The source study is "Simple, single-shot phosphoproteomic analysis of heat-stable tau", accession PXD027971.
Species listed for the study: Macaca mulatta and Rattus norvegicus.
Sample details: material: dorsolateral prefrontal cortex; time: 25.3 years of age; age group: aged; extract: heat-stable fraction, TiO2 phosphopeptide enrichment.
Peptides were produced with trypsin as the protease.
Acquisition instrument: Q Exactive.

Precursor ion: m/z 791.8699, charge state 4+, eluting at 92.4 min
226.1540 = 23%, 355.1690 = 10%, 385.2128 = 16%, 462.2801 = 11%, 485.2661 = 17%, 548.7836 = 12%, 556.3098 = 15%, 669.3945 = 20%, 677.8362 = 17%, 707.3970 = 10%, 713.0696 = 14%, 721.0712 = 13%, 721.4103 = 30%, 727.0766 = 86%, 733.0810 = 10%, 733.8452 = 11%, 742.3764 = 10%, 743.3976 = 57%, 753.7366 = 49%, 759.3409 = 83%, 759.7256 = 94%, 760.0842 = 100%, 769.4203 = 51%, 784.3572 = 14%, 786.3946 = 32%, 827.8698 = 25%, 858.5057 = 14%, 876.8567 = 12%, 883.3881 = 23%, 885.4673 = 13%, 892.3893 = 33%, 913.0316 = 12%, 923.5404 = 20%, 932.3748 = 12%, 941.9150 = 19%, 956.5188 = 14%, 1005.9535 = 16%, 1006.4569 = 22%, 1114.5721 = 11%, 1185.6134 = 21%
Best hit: KAEGVALTNATGAVESTSQAGDRGSVS(ph)SYDR
Confidence: less likely
Other possibilities: KAEGVALTNATGAVESTSQAGDRGSVSS(ph)YDR (less likely); KAEGVALTNATGAVESTSQAGDRGS(ph)VSSYDR (less likely); KAEGVALTNATGAVESTS(ph)QAGDRGSVSSYDR (less likely)
From protein: Protein kinase C and casein kinase substrate in neurons protein 1 (PACSIN1, G7MRS0) | Residues: 322-352 | Protein's organism: Macaca mulatta | Neutral mass: 3163.450 Da
Assigned peaks, taking the likeliest candidate:
892.39 y17-H3PO4++
827.87 y16-H3PO4++
1006.46 y20-H3PO4++ iso1
669.39 b7
941.92 y18-H3PO4++
485.27 b5
1005.95 y20-H3PO4++
556.31 b6
784.36 y15-H3PO4++
932.37 y17-H2O++
876.86 y16++
548.78 b12-NH3++
733.85 y14-H3PO4++